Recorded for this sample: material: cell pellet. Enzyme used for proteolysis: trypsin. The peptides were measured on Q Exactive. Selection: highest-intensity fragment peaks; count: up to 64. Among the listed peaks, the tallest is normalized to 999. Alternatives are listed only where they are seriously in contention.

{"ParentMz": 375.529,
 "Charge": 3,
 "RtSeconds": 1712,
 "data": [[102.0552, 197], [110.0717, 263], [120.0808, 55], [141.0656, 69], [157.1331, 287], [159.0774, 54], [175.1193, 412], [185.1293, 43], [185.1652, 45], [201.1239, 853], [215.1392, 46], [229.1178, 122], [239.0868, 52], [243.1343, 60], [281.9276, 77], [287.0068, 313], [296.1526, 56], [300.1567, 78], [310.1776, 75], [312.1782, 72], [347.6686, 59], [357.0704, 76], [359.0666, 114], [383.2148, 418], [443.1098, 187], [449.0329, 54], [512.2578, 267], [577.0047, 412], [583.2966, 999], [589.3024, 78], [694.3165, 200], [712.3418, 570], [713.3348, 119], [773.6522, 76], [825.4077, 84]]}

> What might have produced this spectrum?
{"IADLEAEAHR": 0.99}

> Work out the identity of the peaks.
175.1193 (y1); 312.1782 (y2); 383.2148 (y3); 512.2578 (y4); 583.2966 (y5); 712.3418 (y6); 185.1293 (b2); 300.1567 (b3); 347.6686 (y6-H2O²⁺); 157.1331 (a2); 201.1239 (internal DL-CO); 215.1392 (internal LE-CO); 229.1178 (internal DL); 243.1343 (internal LE); 102.0552 (imm E); 110.0717 (imm H)

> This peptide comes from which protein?
Membrane iron-sulfur containing protein FtrD-like domain-containing protein (HMPREF9195_02239, A0AA87NK87, Treponema medium), residues 366 to 375.

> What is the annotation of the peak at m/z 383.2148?
m/z 383.2148 corresponds to y3, i.e. the last 3 residues (AHR), charge 1+.

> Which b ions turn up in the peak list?
b2 and b3.

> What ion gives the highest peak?
That peak, m/z 583.2966, is y5: the last 5 residues (AEAHR), charge 1+.